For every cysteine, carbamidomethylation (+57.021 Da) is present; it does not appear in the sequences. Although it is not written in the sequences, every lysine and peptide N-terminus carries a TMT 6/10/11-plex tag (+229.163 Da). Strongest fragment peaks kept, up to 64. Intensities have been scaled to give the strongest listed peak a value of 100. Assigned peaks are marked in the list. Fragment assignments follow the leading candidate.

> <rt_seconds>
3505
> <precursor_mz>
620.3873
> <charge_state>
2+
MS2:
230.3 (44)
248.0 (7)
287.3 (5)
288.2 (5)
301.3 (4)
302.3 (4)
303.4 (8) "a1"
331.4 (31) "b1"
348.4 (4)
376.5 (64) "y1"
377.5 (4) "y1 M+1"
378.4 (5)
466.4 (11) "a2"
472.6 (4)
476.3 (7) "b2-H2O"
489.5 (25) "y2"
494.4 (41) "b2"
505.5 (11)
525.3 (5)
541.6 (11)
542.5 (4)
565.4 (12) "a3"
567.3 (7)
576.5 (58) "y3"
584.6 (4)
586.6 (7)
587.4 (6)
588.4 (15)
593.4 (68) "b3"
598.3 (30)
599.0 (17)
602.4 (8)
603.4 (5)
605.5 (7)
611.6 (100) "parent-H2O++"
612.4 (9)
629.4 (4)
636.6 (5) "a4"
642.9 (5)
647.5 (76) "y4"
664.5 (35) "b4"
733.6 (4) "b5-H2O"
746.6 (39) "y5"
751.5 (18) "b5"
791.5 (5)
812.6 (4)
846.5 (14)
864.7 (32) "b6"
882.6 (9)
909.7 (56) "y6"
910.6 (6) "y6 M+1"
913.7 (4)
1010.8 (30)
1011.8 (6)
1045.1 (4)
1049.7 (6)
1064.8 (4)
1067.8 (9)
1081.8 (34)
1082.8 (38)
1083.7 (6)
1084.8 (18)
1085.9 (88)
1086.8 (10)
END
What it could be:
#1 TYVASLK: 99%
PTMs: only the fixed ones | Calculated mass: 1238.7640 Da | Error: -3.2 ppm | Explained intensity: 57% | Bonds covered: 6 of 6 | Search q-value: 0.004 | Protein: Neutral cholesterol ester hydrolase 1 (Nceh1, Q8BLF1) | Taxon: Mus musculus | Specificity: one end was not made by the enzyme | Residues the ladder does not order: none

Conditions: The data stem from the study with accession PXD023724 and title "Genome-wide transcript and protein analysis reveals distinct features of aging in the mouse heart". This one is from Mus musculus. Sample conditions: strain: Diversity Outbred; material: heart; mixed in run: 10 mice of ages 6, 12 and 18 months, both sexes. The protease used was trypsin. Recorded with CID fragmentation (instrument: Orbitrap Fusion). Fragments were measured at unit resolution, so match them within 0.5 m/z.